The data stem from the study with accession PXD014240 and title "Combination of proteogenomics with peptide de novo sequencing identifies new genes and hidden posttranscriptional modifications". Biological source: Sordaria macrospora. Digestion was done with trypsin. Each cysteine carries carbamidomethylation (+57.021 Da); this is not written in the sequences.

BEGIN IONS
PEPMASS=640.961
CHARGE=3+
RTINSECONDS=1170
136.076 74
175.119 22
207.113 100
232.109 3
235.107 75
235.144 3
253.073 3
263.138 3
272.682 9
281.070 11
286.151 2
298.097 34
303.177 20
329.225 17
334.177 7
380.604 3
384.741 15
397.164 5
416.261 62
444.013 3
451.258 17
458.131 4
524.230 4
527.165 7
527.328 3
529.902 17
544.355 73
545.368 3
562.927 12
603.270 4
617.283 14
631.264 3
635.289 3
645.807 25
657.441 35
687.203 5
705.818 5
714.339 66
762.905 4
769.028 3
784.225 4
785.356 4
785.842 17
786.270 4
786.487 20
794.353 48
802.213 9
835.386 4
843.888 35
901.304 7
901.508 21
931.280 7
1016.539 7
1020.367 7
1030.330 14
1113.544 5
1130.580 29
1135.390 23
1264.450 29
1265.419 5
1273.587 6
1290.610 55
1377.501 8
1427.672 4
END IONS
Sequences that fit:
* AYVCHCNDDEIKLQR 0.99
PTMs: only the fixed ones
Elemental formula: C79H125N25O27S2
Matched intensity: 88%
Backbone bonds with an ion: 14 of 14
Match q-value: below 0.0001
Protein: glutamine--tRNA ligase (SMACR_03036, A0A8S8ZTZ8)
Residues: 203-217
Precursor neutral mass: 1919.861 Da
Order not fixed by the main ion series: none
Interpreted peaks:
mz,ion
207.113,a2
235.107,b2
136.076,Y immonium
544.355,y4
714.339,y11^2
416.261,y3
1290.610,y10
794.353,y12^2
657.441,y5
843.888,y13^2
298.097,internal-CH
1130.580,y9
645.807,y10^2
1135.390,b9
175.119,y1
901.508,y7
786.487,y6
303.177,y2
329.225,y5^2
451.258,y7^2
785.842,y12-17^2
529.902,y12^3
384.741,y6-18^2
617.283,y14^3
562.927,y13^3
272.682,y4^2
1020.367,b8
334.177,b3
1016.539,y8
527.165,internal-HCND
1273.587,y10-17
705.818,y11-17^2
397.164,internal-VCH
1113.544,y9-17
458.131,internal-CHC
603.270,a5
1427.672,y11
785.356,y12-18^2
235.144,internal-YV-28
263.138,internal-YV
527.328,y4-17
631.264,b5
635.289,p-17^3
286.151,y2-17